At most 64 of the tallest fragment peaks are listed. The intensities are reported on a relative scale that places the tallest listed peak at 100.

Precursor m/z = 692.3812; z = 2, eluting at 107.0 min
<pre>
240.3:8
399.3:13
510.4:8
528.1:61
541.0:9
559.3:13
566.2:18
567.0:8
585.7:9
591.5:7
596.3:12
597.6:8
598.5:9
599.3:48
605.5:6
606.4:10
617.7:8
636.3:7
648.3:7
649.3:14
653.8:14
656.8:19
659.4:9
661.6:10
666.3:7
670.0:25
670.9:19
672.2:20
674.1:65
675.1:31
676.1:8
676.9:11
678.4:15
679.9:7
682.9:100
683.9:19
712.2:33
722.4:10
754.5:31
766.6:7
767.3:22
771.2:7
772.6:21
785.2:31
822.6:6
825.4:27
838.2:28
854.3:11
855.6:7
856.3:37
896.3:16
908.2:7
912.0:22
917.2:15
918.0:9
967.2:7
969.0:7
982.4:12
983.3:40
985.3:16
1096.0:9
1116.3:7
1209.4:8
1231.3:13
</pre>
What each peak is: 528.1: y4, 599.3: y5 +A, 712.2: y6 +L, 825.4: y7 +L, 896.3: y8 +A, 983.3: y9 +S, 1209.4: y11 +LL, 672.2: b7, 785.2: b8 +L, 856.3: b9 +A, 985.3: b10 +E, 1116.3: b11 +M, 596.3: y11-H2O 2+, 767.3: b8-H2O, 967.2: b10-H2O, 682.9: precursor-H2O 2+
Match: SSLLSALLAEMDK[Label:13C(6)] (confidence 99%)
Modified residues: a heavy SILAC label on K13
Chemical formula: C53[13C]6H104N14O21S
Theoretical neutral mass: 1382.7422 Da
Share of listed intensity explained: 43%
Bond coverage: 9 of 12
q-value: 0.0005
Protein: Multidrug resistance-associated protein 1 (Abcc1, O35379)
Residues: 685-697
Organism: Mus musculus

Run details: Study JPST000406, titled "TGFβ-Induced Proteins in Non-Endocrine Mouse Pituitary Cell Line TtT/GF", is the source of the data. The sample is from Mus musculus. Conditions of this sample: strain: TtT/GF; material: cultured cells; silac mix: vehicle (light) and TGFβ (heavy); fraction: fraction 4. The proteins had been digested by trypsin. MS/MS acquired on LTQ Orbitrap. Fragments were measured at unit resolution, so match them within 0.5 m/z.